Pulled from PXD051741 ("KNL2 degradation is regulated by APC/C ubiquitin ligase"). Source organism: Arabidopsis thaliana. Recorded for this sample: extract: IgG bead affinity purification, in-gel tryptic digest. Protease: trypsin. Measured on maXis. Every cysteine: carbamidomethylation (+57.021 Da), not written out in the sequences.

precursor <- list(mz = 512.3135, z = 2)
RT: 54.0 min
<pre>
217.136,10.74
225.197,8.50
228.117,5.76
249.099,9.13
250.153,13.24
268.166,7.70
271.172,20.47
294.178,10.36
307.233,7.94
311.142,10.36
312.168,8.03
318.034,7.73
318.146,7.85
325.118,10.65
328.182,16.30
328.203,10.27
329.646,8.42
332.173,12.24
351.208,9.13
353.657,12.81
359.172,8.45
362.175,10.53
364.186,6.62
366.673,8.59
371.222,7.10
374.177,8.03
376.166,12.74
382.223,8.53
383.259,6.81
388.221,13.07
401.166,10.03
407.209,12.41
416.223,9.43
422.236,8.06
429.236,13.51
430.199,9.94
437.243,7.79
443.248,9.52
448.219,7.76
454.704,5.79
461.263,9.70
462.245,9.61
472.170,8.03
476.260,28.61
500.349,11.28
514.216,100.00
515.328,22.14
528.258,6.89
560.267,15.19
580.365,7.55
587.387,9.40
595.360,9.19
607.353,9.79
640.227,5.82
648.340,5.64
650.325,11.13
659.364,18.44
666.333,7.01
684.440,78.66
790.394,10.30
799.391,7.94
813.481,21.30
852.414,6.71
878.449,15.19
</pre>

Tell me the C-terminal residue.
Arginine [R].

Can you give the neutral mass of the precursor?
The expression (m/z − 1.00728) × 2 evaluates to 1022.612 Da.

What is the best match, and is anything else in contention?
1) PLEPSVLLR	firm

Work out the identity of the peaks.
500.349 -> y4; 587.387 -> y5; 684.440 -> y6; 813.481 -> y7; 437.243 -> b4

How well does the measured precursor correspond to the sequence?
The m/z calculates to 512.3135, so the error is 0.0 ppm.

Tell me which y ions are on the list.
y4, y5, y6 and y7.